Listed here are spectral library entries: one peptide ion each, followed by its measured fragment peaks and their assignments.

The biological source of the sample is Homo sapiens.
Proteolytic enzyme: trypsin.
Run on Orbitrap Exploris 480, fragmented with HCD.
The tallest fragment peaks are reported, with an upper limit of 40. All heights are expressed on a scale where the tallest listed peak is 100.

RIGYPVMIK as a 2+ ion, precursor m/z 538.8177
    948.54 = 3
    947.55 = 3
    930.52 = 19 [b8]
    902.53 = 42 [a8]
    885.50 = 2
    817.44 = 100 [b7]
    807.44 = 1 [y7]
    800.41 = 4 [b7-NH3]
    789.44 = 49 [a7]
    773.43 = 2
    772.42 = 3
    758.39 = 1
    741.44 = 2
    686.40 = 83 [b6]
    669.37 = 4 [b6-NH3]
    658.40 = 32 [a6]
    641.38 = 3
    587.37 = 2
    530.30 = 3 [p-NH3++]
    490.28 = 38 [b4]
    473.25 = 2 [b4-NH3]
    462.28 = 4 [a4]
    427.77 = 1
    409.22 = 2 [b7++]
    391.24 = 11 [y3]
    343.70 = 4 [b6++]
    329.70 = 2
    328.17 = 3 [internal PVM]
    327.21 = 1 [b3]
    294.17 = 30 [b5++]
    260.20 = 27 [y2]
    245.13 = 2 [internal MI]
    242.19 = 4 [y2-H2O]
    217.14 = 8 [internal MI-CO]
    197.13 = 3 [internal PV]
    175.09 = 3
    147.11 = 60 [y1]
    136.08 = 4 [imm(Y)]
    130.09 = 36 [y1-NH3]
    129.10 = 35 [y1-H2O]
Confidence: 99%